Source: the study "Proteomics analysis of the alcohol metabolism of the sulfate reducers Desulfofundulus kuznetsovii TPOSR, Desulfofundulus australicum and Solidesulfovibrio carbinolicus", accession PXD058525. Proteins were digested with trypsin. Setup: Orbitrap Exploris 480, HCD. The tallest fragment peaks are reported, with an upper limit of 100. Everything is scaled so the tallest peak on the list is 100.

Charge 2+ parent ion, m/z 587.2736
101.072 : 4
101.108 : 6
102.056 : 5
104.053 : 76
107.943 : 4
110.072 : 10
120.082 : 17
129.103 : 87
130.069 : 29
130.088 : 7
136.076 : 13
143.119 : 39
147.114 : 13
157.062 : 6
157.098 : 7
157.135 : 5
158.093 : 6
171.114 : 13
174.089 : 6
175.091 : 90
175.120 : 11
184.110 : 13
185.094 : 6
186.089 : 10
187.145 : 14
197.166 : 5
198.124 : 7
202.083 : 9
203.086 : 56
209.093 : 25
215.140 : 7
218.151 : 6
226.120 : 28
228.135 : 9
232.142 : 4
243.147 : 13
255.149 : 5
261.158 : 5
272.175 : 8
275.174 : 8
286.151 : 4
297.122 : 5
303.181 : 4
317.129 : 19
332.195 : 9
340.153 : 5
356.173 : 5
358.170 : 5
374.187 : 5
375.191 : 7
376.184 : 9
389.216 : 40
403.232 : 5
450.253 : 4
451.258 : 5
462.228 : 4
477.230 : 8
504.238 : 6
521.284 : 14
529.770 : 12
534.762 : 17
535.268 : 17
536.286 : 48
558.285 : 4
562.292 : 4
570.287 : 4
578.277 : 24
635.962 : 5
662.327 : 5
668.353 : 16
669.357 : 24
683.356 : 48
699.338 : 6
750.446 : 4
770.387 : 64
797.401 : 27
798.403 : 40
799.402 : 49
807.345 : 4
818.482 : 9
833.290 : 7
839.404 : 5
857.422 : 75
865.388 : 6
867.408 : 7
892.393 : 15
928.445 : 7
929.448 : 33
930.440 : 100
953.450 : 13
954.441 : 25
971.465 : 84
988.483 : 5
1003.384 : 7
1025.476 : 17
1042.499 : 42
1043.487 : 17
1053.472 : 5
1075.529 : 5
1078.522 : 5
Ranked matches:
* MANSSFFGGGAK (99%)
Mods: none
Elemental formula: C51H76N14O16S
Calculated mass: 1172.5284 Da
Mass error: +3.6 ppm
Share of listed intensity explained: 51%
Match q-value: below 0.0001
From protein: Histidine kinase (C3Y92_11480, A0A4P6HKW7)
Residues: 55-66
Fragment annotation: 147.114: y1; 218.151: y2; 275.174: y3; 332.195: y4; 389.216: y5; 536.286: y6; 683.356: y7; 770.387: y8; 857.422: y9; 971.465: y10; 1042.499: y11; 203.086: b2; 317.129: b3; 129.103: y1-H2O; 130.088: y1-NH3; 839.404: y9-H2O; 953.450: y10-H2O; 954.441: y10-NH3; 477.230: y10-H2O 2+; 1025.476: y11-NH3; 175.091: a2; 158.093: int AN-CO; 174.089: int NS-CO; 186.089: int AN; 202.083: int NS; 101.108: Imm-K; 104.053: Imm-M; 120.082: Imm-F
Probable second peptide in the scan: NKMEFAFAGR (2+, m/z 585.80): 175.120: y1; 232.142: y2; 243.147: b2; 303.181: y3; 374.187: b3; 521.284: y5; 668.353: y6; 797.401: y7; 928.445: y8